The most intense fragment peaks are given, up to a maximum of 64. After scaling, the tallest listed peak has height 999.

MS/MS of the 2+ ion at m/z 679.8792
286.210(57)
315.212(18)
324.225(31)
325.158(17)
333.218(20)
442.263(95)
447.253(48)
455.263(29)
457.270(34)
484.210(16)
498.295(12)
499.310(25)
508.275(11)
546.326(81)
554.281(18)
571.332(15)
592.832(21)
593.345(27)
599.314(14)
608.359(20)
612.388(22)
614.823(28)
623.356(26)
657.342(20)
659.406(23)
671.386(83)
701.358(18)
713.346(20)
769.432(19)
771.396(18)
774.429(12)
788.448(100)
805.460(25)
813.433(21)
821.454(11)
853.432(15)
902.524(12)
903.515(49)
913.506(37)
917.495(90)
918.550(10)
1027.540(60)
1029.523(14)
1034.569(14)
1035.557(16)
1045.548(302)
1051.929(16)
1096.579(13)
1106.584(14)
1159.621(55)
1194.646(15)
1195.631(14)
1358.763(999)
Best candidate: K(lac)LQEEIVNSVK, probable
Mods: lactylation on K1; Formula: C59H103N15O21; Calculated monoisotopic mass: 1357.7453 Da; Mass error: -1.1 ppm; Intensity explained: 34%; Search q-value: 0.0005; Order not fixed by the main ion series: K1-L2, S9-K11
Interpreted peaks: a_2+ 286.210 | y_3+ 333.218 | b_3+ 442.263 | y_4+ 447.253 | y_5+ 546.326 | b_4-NH3+ 554.281 | y_6+ 659.406 | y_7+ 788.448 | b_6+ 813.433 | y_8+ 917.495 | y_9-H2O+ 1027.540 | y_9+ 1045.548 | b_10-H2O+ 1194.646 | b_10-NH3+ 1195.631

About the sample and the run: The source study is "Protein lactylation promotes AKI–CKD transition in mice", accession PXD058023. Organism of origin: Mus musculus. Experimental condition: material: kidney. Digested with trypsin. MS/MS acquired on timsTOF Pro. Processing: isotope clusters collapsed and converted to charge 1; other peaks left as measured.